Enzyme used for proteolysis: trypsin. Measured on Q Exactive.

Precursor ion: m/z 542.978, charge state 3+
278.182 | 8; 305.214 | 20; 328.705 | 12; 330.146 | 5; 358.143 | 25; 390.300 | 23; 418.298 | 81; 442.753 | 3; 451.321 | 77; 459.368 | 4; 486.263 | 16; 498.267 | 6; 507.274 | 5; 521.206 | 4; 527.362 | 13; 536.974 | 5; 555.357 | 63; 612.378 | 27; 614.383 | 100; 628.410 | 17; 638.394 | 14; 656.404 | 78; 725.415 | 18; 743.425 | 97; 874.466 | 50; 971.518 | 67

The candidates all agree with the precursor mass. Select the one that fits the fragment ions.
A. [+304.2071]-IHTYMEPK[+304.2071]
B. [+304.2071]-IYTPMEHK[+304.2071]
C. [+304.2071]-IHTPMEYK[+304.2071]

(C)

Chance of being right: 0.99
Fragment assignments: y_2 (614.383), y_3 (743.425), b_1 (418.298), b_3 (656.404), y_1 (451.321), y_5 (971.518), b_2 (555.357), y_4 (874.466), int PME (358.143), a_1 (390.300), whole tag (305.214), y_3-H2O (725.415), a_3 (628.410), y_5++ (486.263), b_3-H2O (638.394), a_2 (527.362), b_3++ (328.705), b_2++ (278.182), b_6-H2O++ (498.267), int TPM (330.146), prec-H2O+++ (536.974), b_6++ (507.274), int PMEY (521.206), b_5++ (442.753)